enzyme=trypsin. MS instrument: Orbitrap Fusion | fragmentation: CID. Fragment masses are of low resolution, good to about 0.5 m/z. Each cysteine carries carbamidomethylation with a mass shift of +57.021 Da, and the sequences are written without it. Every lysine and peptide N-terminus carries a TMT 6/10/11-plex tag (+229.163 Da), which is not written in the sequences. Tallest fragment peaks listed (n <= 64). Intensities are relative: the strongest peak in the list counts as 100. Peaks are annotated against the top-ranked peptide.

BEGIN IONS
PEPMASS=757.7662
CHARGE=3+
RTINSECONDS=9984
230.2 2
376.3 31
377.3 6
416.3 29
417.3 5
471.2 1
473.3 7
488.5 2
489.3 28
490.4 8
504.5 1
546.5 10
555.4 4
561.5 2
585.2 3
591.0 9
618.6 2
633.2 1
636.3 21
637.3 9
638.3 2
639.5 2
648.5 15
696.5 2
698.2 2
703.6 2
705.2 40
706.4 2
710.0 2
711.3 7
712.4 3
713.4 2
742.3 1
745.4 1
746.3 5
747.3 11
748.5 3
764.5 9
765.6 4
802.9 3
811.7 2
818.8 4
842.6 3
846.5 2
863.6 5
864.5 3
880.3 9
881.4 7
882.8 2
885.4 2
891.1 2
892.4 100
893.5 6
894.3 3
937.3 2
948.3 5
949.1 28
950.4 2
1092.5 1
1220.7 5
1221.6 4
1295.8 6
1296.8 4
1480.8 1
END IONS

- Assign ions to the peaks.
  376.3 → y1
489.3 → y2
636.3 → y3
764.5 → y4
863.6 → y5
880.3 → y14++
416.3 → b1
711.3 → b4
555.4 → b8++
591.0 → b9++
1295.8 → b10
648.5 → b10++
705.2 → b11++
892.4 → b14++
846.5 → y5-NH3
639.5 → b10-H2O++
546.5 → y7++ or b8-H2O++
377.3 → y1 isotope
417.3 → b1 isotope
490.4 → y2 isotope
637.3 → y3 isotope
712.4 → b4 isotope
765.6 → y4 isotope
864.5 → y5 isotope
1296.8 → b10 isotope

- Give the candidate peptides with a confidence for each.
  WPPTPETAADLVQFLK (prob. 99%)

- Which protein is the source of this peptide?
  Serine/threonine-protein phosphatase (PAPYR_9186, A0ABQ8UD17), residues 86 to 101.

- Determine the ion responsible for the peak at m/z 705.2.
  The ion at m/z 705.2 is b11++, corresponding to the first 11 residues (WPPTPETAADL), charge 2+.

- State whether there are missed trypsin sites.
  None.

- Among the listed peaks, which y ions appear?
  y1, y2, y3, y4, y5 and y14.